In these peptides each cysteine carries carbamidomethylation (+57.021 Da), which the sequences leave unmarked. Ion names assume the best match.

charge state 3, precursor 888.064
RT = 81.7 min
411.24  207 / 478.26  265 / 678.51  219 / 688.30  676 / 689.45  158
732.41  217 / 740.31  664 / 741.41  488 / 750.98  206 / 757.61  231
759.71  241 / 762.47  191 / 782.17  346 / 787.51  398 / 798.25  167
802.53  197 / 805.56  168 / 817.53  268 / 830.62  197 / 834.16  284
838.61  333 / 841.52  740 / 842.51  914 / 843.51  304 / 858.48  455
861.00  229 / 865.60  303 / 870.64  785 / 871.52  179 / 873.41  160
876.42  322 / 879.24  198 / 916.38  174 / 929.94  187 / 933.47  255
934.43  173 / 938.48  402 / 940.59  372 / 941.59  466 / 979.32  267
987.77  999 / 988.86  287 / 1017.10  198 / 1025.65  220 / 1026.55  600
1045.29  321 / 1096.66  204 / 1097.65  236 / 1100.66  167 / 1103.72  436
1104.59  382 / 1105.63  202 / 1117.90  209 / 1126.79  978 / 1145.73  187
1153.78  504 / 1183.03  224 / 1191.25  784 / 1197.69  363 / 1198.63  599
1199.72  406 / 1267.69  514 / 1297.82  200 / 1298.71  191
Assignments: 411.24 is y3, 688.30 is y5, 787.51 is y6, 858.48 is y7, 1100.66 is y9, 802.53 is y20^3+, 782.17 is b13^2+, 838.61 is b14^2+, 938.48 is b16^2+, 1045.29 is b18^2+, 1126.79 is b19^2+, 1191.25 is b20^2+, 987.77 is y8 or b17^2+, 689.45 is y5 M+1
Proposed sequence: EQSNHNICYADTEIEAVNYEPR[+10.0083]
Confidence in the match: fairly confident, 90%
Calculated monoisotopic mass: 2661.1641 Da
Bonds covered: 9 of 21
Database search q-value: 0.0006
Protein: Transcriptional regulator, GntR family protein (NWMN_1186, A0A0H3K8E7)
Location: 168-189
Organism: Staphylococcus aureus
Precursor neutral mass: 2661.170 Da
Residues whose order the peaks leave open: E1-Q2, S3-E13, P21-R22

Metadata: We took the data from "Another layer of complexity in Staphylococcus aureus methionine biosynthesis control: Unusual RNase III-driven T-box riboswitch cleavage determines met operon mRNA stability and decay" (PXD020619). Species sampled: Staphylococcus aureus subsp. aureus str. Newman. Enzyme used for proteolysis: trypsin. Acquired with CID fragmentation. Fragment m/z values are accurate only to about 0.5.